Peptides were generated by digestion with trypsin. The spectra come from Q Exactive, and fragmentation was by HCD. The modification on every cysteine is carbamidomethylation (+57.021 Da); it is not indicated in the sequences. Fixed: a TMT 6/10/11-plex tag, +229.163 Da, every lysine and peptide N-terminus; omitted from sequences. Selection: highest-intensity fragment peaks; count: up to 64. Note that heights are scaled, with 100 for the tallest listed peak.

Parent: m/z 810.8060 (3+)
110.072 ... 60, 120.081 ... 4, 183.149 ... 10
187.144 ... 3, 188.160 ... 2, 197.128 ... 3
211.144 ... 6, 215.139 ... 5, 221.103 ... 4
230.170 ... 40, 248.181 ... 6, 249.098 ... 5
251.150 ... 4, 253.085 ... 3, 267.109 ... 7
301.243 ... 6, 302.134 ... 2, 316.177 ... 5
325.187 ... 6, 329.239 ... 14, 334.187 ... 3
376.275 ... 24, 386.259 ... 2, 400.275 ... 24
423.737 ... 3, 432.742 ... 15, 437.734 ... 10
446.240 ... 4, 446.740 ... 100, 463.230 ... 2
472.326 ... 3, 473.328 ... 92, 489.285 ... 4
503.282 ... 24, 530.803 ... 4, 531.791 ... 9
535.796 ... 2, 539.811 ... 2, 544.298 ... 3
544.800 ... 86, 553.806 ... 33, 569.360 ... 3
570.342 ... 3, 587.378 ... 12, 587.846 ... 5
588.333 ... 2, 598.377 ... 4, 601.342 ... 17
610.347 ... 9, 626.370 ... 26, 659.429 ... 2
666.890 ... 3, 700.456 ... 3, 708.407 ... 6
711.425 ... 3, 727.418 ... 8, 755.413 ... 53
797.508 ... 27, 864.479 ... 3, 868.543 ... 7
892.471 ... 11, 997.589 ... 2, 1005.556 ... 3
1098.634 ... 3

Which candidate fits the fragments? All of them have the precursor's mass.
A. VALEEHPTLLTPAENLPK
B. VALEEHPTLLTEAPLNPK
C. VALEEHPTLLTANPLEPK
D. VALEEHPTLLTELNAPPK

B
Compare the matched b and y ions: 12 for A, 14 for B, 11 for C and 12 for D.

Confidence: 99%
Peak assignments: 110.07 -> imm. H, 183.15 -> int. PL-CO, 187.14 -> int. TL-CO, 197.13 -> int. TL-H2O, 211.14 -> int. PL, 215.14 -> int. TL, 230.17 -> whole tag, 249.10 -> int. EH-H2O, 267.11 -> int. EH, 301.24 -> a1, 302.13 -> int. TEA, 325.19 -> int. PLN, 329.24 -> b1, 376.28 -> y1, 400.28 -> b2, 473.33 -> y2, 503.28 -> b7 2+, 544.80 -> b8-H2O 2+, 553.81 -> b8 2+, 569.36 -> y3-H2O, 570.34 -> y3-NH3, 601.34 -> b9-H2O 2+, 610.35 -> b9 2+, 666.89 -> b10 2+, 700.46 -> y4, 708.41 -> b11-H2O 2+, 797.51 -> y5, 868.54 -> y6, 997.59 -> y7, 1005.56 -> b7, 1098.63 -> y8